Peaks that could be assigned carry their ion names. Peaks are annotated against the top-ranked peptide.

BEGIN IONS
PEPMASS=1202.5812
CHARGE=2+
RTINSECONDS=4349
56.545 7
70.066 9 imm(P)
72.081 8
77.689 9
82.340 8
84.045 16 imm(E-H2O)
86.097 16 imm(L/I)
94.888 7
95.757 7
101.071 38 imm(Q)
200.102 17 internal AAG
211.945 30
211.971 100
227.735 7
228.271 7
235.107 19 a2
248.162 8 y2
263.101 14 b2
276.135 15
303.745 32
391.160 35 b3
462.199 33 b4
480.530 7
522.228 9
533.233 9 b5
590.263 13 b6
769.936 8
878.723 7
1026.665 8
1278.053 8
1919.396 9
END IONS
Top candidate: DFQAAGLNPSYSENFMGTLLTK
Certainty: 90%
Other possibilities: none
Modified residues: none
Chemical formula: C107H162N26O35S
Bonds covered: 6 of 21
Observed mass: 2403.148 Da

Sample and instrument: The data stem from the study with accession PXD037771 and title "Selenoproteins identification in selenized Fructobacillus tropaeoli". This one is from Fructobacillus tropaeoli. Experimental condition: strain: CRL 2034; material: cell-free extract; medium: MRSf; time: 24 h growth; extract: size-exclusion chromatography selenium peak fraction, trypsin digest. The digestion used trypsin. Fragment spectra were generated by HCD and measured on Q Exactive HF.